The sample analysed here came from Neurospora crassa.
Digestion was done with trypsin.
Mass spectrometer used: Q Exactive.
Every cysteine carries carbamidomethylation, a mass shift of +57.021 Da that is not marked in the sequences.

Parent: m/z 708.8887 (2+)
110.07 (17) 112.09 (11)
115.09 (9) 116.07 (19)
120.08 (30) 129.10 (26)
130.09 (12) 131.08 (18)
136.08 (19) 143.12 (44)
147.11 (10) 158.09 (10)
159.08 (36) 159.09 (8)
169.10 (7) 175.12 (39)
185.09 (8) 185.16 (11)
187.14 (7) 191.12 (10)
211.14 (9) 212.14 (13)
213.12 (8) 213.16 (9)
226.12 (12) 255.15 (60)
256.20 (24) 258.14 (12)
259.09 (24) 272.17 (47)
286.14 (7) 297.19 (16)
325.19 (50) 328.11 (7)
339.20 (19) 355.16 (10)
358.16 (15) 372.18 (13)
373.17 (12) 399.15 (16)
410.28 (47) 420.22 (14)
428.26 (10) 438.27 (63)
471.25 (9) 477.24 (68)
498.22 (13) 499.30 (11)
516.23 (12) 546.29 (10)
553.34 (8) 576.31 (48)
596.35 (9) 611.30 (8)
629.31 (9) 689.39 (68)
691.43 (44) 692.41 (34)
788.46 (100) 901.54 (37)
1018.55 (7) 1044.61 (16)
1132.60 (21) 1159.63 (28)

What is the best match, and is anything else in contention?
  SAVDE(+14.02)IVLVGGSTR 90%

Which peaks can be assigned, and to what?
- 112.09: imm R-NH3
- 131.08: a2
- 158.09: y1-NH3
- 159.08: b2
- 175.12: y1
- 258.14: b3
- 355.16: b4-H2O
- 358.16: int VDE(+14.02)
- 372.18: int DE(+14.02)I
- 373.17: b4
- 420.22: y4
- 477.24: y5
- 498.22: b5-H2O
- 516.23: b5
- 576.31: y6
- 611.30: b6-H2O
- 629.31: b6
- 689.39: y7
- 788.46: y8
- 901.54: y9
- 1044.61: y10
- 1159.63: y11

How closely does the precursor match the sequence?
The error is +0.6 ppm, given a calculated m/z of 708.8883.

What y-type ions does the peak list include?
y1, y4, y5, y6, y7, y8, y9, y10 and y11.

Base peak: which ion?
The ion y8 gives the peak at m/z 788.46; it corresponds to the last 8 residues (VLVGGSTR), charge 1+.